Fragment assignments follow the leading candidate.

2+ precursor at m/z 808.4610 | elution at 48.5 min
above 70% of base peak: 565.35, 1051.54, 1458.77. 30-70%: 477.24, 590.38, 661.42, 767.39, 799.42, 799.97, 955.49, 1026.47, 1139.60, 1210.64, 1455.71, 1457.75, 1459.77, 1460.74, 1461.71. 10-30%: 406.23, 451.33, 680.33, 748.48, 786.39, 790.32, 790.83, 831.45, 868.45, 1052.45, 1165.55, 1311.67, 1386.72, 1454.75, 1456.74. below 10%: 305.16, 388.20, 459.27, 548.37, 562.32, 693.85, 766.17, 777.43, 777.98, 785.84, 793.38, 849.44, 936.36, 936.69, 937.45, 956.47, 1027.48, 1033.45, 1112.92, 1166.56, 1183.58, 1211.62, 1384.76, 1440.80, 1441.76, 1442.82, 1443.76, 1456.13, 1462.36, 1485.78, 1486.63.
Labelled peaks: 451.33 = y1 +K(tmtpro); 565.35 = y2 +N; 680.33 = y3 +D; 767.39 = y4 +S; 868.45 = y5 +T; 955.49 = y6 +S; 1026.47 = y7 +A; 1139.60 = y8 +L; 1210.64 = y9 +A; 406.23 = b1 +(tmtpro)-T; 477.24 = b2 +A; 590.38 = b3 +L; 661.42 = b4 +A; 748.48 = b5 +S; 849.44 = b6 +T; 936.36 = b7 +S; 1051.54 = b8 +D; 1165.55 = b9 +N; 548.37 = y2-NH3; 937.45 = y6-H2O; 459.27 = b2-H2O; 831.45 = b6-H2O; 1033.45 = b8-H2O; 562.32 = a3; 799.42 = parent-H2O++; 956.47 = y6 isotope; 1027.48 = y7 isotope; 1052.45 = b8 isotope; 1166.56 = b9 isotope; 1211.62 = y9 isotope
Possible identities:
  (tmtpro)-TALASTSDNK(tmtpro), 99%
PTMs: a TMTpro tag on the N-terminus and a TMTpro tag on K10
Elemental formula: C56[13C]14H120N14[15N]4O24
Precursor error: +0.0 ppm
Backbone bonds with an ion: 9 of 9
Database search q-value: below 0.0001

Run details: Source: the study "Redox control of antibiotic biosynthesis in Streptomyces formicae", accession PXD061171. Sample from Streptomyces formicae. Conditions of this sample: material: whole-cell biomass; medium: SFM agar; time: 5 days growth. Enzyme: trypsin. Which instrument and fragmentation? Orbitrap Eclipse and CID. Low-resolution MS/MS; allow 0.5 m/z on fragment masses.